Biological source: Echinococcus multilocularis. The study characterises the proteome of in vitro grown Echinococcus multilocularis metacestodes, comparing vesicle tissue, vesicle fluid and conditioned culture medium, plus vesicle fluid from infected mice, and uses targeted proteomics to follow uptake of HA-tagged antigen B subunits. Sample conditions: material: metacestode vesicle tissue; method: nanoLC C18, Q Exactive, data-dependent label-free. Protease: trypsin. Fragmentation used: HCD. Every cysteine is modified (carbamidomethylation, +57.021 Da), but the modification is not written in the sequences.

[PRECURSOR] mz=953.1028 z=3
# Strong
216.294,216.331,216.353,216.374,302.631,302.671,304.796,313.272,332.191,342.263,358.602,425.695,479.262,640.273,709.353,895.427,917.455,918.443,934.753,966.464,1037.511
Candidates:
  YPIVSIEDPFDQDDWAAWTEFNAK (0.90)
Monoisotopic mass: 2856.2919 Da
Mass error: -1.9 ppm
Bonds covered: 7 of 23
Protein: Enolase (EmuJ_000514200, A0A068Y6F2)
Residues: 288-311
Fragment assignments:
- 332.191: y3
- 479.262: y4
- 709.353: y6
- 895.427: y7
- 966.464: y8
- 1037.511: y9
- 917.455: b8